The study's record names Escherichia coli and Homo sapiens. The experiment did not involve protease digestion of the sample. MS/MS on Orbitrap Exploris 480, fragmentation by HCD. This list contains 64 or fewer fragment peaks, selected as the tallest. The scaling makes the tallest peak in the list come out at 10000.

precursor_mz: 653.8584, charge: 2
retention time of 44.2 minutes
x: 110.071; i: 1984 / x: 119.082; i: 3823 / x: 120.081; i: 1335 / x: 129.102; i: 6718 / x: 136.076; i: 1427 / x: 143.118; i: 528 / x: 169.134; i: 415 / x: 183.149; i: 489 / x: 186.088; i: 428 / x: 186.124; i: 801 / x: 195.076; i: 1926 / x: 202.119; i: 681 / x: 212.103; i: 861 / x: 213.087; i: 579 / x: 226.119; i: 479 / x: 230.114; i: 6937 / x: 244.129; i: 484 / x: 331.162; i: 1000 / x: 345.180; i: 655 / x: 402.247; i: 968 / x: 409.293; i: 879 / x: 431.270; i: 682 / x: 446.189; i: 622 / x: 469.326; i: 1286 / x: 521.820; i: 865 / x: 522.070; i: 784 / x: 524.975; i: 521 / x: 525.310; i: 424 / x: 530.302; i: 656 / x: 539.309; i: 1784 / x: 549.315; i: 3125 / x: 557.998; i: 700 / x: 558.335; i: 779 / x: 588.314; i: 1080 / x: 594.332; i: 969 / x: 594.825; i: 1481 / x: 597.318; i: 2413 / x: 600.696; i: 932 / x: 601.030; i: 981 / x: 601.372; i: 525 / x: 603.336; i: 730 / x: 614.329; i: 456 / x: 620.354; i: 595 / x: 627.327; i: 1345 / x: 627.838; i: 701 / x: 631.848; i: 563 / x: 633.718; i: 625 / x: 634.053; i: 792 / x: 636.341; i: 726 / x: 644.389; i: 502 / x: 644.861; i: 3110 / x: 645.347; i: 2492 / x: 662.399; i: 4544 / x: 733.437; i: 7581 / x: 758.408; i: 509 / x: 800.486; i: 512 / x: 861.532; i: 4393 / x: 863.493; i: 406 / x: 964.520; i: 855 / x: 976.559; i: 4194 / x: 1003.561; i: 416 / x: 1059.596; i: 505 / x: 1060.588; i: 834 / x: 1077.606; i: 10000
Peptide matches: {"TQTDKALFNRL": "99%"}
Modified residues: none; Molecular formula: C57H95N17O18; Theoretical neutral mass: 1305.7041 Da; Error: -1.4 ppm; Bonds covered: 9 of 10; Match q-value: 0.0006; Source protein: C-1-tetrahydrofolate synthase, cytoplasmic (MTHFD1, P11586); Residues: 469-479; Measured neutral mass: 1305.702 Da; Stretches of unproven order: N9-R10
Peak identities:
Imm-F	120.081
a2+	202.119
b2-H2O+	212.103
b2-NH3+	213.087
b2+	230.114
int. DK	244.129
b3+	331.162
int. TDK	345.180
y3+	402.247
y7++	431.270
b4+	446.189
y9-H2O++	530.302
y9++	539.309
y4+	549.315
b10++	588.314
y10-H2O++	594.332
y10-NH3++	594.825
y10++	603.336
precursor-H2O++	644.861
precursor-NH3++	645.347
y5+	662.399
y6+	733.437
b7+	758.408
y7+	861.532
y8+	976.559
y9-H2O+	1059.596
y9-NH3+	1060.588
y9+	1077.606